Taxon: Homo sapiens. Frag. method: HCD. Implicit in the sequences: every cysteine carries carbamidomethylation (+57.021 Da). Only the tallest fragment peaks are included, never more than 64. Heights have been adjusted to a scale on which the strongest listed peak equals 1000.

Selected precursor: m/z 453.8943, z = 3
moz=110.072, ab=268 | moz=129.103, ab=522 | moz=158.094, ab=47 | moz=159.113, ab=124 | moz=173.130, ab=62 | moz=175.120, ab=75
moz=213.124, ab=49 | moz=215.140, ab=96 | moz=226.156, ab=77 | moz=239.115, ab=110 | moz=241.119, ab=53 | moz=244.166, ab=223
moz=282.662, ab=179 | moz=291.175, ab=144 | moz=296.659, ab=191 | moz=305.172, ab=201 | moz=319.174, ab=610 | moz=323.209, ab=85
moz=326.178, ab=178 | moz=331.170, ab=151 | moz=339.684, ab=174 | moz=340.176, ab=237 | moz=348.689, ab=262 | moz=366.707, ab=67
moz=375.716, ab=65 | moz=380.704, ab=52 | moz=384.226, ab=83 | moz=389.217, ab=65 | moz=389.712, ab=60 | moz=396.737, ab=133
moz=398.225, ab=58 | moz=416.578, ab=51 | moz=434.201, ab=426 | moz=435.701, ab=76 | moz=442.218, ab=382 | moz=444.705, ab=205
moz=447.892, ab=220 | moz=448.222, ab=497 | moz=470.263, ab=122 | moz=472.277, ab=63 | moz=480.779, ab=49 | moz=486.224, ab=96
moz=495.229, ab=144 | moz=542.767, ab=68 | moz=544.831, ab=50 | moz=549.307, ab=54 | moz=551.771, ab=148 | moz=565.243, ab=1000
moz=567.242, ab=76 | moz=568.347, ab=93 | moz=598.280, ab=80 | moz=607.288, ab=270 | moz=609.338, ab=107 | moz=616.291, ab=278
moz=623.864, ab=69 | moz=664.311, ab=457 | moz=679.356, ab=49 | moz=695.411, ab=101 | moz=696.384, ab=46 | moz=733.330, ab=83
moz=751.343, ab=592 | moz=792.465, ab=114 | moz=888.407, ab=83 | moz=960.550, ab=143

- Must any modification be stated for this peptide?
  No modification to report.

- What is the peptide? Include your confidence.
  KEITHSVMDSGR (confidence 99%)

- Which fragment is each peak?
  175.12 y1, 319.17 y3, 434.20 y4, 565.24 y5, 664.31 y6, 751.34 y7, 888.41 y8, 444.71 y8 2+, 495.23 y9 2+, 551.77 y10 2+, 616.29 y11 2+, 472.28 b4, 609.34 b5, 305.17 b5 2+, 348.69 b6 2+, 398.23 b7 2+, 158.09 y1-NH3, 733.33 y7-H2O, 435.70 y8-H2O 2+, 486.22 y9-H2O 2+, 542.77 y10-H2O 2+, 607.29 y11-H2O 2+, 241.12 b2-NH3, 296.66 b5-NH3 2+, 339.68 b6-H2O 2+, 340.18 b6-NH3 2+, 389.22 b7-H2O 2+, 389.71 b7-NH3 2+, 447.89 prec-H2O 3+, 448.22 prec-NH3 3+, 215.14 IT internal, 239.12 TH internal, 110.07 imm H

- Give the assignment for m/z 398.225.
  The peak at m/z 398.225 comes from b7 2+, that is, the first 7 residues (KEITHSV), charge 2+.

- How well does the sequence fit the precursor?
  Theoretical m/z = 453.8944, thus error = -0.1 ppm.